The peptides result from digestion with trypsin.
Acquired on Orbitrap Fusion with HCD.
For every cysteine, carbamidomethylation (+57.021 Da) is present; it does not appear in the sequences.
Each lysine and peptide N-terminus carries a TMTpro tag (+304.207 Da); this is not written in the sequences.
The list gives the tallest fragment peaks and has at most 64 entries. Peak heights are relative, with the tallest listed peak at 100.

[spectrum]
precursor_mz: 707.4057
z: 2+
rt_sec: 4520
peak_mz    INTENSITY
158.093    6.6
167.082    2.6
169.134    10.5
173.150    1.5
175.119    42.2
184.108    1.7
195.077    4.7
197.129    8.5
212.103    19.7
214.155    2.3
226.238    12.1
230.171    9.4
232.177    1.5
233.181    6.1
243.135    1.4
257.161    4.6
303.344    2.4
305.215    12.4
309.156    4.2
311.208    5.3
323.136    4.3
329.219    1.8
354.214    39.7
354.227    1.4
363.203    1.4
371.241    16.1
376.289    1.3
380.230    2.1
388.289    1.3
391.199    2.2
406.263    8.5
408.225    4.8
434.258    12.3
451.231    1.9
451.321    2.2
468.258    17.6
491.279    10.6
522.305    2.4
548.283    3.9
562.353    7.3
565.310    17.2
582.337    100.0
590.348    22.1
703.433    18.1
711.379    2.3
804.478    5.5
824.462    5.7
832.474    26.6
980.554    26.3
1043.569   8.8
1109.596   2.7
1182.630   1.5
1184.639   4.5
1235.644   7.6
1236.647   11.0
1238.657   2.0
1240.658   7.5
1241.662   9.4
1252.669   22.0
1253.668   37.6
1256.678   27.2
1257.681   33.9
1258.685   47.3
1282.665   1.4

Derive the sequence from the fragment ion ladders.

The precursor sits at m/z 707.4057 with charge 2+, so the neutral mass is 1412.797 Da.

With water plus a proton (19.018) as the starting point, the y ladder from the C-terminus reads:
y1 175.119: +156.101 = R
y3 371.241: +196.122 = perhaps P + V (order unknown)
y5 582.337: +211.096 = perhaps N + P (order unknown)
y6 711.379: +129.042 = E
y7 824.462: +113.083 = L/I
y 980.554: +156.092 = perhaps R, or G + V (order unknown)
From the last y ion to the intact peptide (MH+): 433.25 = E with the terminal +304.21

With a proton (1.007) as the starting point, the b ladder from the N-terminus reads:
b1 434.258: +433.251 = E with the terminal +304.21
b2 491.279: +57.021 = G
b3 590.348: +99.069 = V
b4 703.433: +113.085 = L/I
b5 832.474: +129.041 = E
b7 1043.569: +211.095 = perhaps N + P (order unknown)
Gap from the last b ion to MH+ - H2O: 352.22 = a stretch of undetermined residues

What the steps support is EGVLE[211.095 Da][196.122 Da]R; they leave the rest open. L = Leu or Ile.

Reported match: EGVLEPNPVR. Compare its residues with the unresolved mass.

211.095 = PN (calculated 211.096)
196.122 = PV (calculated 196.121)
Whole peptide: calculated 1412.795 Da, measured 1412.797.

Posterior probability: 99%
Assignments: 175.119 [y(1)] | 371.241 [y(3)] | 582.337 [y(5)] | 711.379 [y(6)] | 824.462 [y(7)] | 980.554 [y(9)] | 434.258 [b(1)] | 491.279 [b(2)] | 590.348 [b(3)] | 703.433 [b(4)] | 832.474 [b(5)] | 1043.569 [b(7)] | 158.093 [y(1)-NH3] | 257.161 [y(2)-NH3] | 354.214 [y(3)-NH3] | 468.258 [y(4)-NH3] | 565.310 [y(5)-NH3] | 406.263 [a(1)] | 562.353 [a(3)] | 804.478 [a(5)] | 169.134 [internal PV-CO] | 184.108 [internal PN-CO] | 197.129 [internal PV] | 212.103 [internal PN] | 243.135 [internal LE] | 309.156 [internal PNP] | 408.225 [internal PNPV] | 305.215 [tag ion]